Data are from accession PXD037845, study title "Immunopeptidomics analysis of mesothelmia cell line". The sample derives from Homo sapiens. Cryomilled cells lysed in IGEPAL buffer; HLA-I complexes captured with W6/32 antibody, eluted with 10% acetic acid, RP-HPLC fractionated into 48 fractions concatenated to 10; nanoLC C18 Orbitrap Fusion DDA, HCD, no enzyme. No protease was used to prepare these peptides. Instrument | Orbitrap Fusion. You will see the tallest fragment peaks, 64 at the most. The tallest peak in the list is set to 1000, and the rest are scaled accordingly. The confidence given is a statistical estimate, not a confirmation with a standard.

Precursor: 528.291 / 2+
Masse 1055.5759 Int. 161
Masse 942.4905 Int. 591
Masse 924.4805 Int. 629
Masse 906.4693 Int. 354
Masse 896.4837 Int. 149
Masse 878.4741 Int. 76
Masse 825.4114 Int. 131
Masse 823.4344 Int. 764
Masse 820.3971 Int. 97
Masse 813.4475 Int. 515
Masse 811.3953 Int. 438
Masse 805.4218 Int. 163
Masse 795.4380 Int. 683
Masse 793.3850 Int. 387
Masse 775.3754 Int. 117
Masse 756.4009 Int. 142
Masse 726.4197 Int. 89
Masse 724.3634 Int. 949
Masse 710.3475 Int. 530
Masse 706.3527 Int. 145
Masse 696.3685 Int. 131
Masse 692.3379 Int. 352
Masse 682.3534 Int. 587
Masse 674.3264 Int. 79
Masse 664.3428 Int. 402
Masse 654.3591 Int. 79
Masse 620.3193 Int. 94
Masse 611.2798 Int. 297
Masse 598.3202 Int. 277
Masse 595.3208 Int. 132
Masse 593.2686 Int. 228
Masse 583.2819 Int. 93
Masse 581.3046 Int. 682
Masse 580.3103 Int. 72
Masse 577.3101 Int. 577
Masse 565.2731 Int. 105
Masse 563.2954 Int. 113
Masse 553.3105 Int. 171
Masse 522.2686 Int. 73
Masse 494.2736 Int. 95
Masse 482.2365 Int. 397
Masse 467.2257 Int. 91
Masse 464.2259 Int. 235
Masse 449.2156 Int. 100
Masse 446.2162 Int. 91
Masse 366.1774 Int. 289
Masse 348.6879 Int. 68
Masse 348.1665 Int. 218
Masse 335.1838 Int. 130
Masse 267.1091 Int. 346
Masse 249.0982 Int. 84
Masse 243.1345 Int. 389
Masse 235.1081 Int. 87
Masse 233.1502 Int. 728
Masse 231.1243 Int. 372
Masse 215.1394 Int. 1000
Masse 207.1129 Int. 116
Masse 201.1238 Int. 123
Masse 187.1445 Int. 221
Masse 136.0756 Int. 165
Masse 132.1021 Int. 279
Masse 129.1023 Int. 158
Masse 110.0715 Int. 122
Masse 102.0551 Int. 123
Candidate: IESKHEVTI, secure
Molecular formula: C46H78N12O16
Intensity explained: 60%
Bonds covered: 8 of 8
Protein: Ubiquitin-conjugating enzyme E2 H (UBE2H, P62256)
Organism: Homo sapiens
Ions assigned:
| m/z | ion |
|---|---|
| 102.0551 | imm E |
| 110.0715 | imm H |
| 132.1021 | y1 |
| 201.1238 | internal VT |
| 215.1394 | a2 |
| 233.1502 | y2 |
| 243.1345 | b2 |
| 249.0982 | internal HE-H2O |
| 267.1091 | internal HE |
| 348.1665 | internal HEV-H2O |
| 366.1774 | internal HEV |
| 467.2257 | internal HEVT |
| 482.2365 | internal ESKH |
| 494.2736 | internal KHEV |
| 577.3101 | b5-H2O |
| 580.3103 | y5-H2O |
| 595.3208 | b5 |
| 598.3202 | y5 |
| 696.3685 | a6 |
| 706.3527 | b6-H2O |
| 724.3634 | b6 |
| 726.4197 | y6 |
| 795.4380 | y7-H2O |
| 805.4218 | b7-H2O |
| 813.4475 | y7 |
| 823.4344 | b7 |
| 896.4837 | a8 |
| 906.4693 | b8-H2O |
| 924.4805 | b8 |
| 942.4905 | y8 |
| 1055.5759 | p |